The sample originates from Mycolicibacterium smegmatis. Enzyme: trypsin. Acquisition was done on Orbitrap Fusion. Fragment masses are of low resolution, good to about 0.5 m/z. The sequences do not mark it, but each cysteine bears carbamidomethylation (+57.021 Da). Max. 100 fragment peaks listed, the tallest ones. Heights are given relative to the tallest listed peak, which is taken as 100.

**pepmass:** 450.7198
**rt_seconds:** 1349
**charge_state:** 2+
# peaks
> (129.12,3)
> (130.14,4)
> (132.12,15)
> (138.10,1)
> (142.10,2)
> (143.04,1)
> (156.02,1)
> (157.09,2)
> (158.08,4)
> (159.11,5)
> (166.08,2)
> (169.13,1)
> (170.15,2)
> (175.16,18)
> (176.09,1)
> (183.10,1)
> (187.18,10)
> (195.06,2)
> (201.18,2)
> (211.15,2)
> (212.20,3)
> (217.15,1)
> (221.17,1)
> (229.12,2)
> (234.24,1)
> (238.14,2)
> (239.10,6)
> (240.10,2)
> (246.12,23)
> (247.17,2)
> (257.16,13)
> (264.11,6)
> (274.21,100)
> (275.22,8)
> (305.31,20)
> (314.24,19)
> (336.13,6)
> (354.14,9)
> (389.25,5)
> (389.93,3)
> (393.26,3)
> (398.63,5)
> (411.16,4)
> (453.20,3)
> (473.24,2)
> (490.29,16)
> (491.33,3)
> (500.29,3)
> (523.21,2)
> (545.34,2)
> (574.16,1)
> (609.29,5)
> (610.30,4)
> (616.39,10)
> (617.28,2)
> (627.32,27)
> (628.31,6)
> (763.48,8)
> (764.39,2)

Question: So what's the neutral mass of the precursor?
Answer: It comes to 899.425 Da, via (m/z − 1.00728) × 2.

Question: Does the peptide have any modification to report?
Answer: No reportable modification.

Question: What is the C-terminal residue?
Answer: Arginine, R.

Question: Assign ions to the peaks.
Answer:
y1-17	158.08
Imm-W	159.11
y1	175.16
a2	246.12
y2-17 or b2-17	257.16
y2	274.21
y5-18(2+) or b5-18(2+)	305.31
y5(2+) or b5(2+)	314.24
y3	389.25
b3-18	393.26
b3	411.16
y4-17	473.24
y4	490.29
y4 isotope	491.33
y5 or b5	627.32

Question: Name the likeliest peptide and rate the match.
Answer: SWHTDVR (prob. 0.99)

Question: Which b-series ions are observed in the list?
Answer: b3.

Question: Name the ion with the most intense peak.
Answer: You are looking at y2 at m/z 274.21, which corresponds to the last 2 residues (VR), charge 1+.

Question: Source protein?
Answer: 3-ketosteroid-9-alpha-monooxygenase, oxygenase component (kshA, A0R4R3), residues 114 to 120.

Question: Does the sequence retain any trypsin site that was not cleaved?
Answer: Missed sites: 0.